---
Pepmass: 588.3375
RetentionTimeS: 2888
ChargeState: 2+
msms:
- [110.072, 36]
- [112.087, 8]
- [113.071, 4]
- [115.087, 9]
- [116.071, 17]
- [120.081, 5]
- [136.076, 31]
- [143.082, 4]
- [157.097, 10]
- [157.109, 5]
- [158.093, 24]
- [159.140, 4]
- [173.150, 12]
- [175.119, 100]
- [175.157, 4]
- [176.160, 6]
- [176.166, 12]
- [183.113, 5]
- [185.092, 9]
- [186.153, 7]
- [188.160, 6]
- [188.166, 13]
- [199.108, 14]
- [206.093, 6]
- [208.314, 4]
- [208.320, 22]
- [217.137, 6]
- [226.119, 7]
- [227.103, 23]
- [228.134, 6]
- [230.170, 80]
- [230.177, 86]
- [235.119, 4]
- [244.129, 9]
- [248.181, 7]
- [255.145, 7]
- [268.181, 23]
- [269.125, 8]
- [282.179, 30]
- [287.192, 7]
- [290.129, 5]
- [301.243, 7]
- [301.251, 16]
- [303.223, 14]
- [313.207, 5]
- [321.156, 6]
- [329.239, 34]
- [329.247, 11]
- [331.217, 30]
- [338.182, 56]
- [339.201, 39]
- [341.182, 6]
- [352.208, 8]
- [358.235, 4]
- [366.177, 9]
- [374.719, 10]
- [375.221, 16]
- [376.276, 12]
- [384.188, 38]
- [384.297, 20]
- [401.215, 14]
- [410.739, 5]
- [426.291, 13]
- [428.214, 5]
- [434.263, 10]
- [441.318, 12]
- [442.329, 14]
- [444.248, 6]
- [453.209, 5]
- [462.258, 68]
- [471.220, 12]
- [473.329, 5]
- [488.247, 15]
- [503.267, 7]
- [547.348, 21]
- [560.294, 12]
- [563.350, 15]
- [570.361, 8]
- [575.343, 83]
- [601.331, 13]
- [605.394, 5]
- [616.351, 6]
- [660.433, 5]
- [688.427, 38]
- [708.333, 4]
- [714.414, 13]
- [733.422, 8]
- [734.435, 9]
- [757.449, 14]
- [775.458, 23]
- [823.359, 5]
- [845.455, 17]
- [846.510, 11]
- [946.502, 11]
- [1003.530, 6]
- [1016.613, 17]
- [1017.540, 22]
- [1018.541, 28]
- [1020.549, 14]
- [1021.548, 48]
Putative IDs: {"(+229.16)-TMIISPER": "99%"}
Elemental formula: C48[13C]4H91N12[15N]O15S
Monoisotopic mass: 1174.6583 Da
Error: +1.8 ppm
Share of listed intensity explained: 39%
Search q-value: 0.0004
Order not shown by the fragments: P6-E7
What each peak is:
* 175.119 = y1
* 575.343 = b3
* 230.170 = intact tag
* 462.258 = b2
* 688.427 = b4
* 384.188 = y3-NH3
* 331.217 = b1
* 158.093 = y1-NH3
* 775.458 = b5
* 547.348 = a3
* 845.455 = y7
* 488.247 = y4
* 303.223 = a1
* 757.449 = b5-H2O
* 401.215 = y3
* 714.414 = y6
* 601.331 = y5
* 471.220 = y4-NH3
* 434.263 = a2
* 112.087 = imm. R-NH3
* 444.248 = b2-H2O
* 660.433 = a4
* 157.109 = y1-H2O

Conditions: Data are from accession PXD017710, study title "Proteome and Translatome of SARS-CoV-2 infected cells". Origin (species): Homo sapiens. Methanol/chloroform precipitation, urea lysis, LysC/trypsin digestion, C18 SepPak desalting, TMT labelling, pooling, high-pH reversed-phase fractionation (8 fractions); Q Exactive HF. The sample: run type: fraction series; material: cells; fraction: 4. enzyme=trypsin. The instrument in this experiment was Q Exactive HF; ions were fragmented by HCD.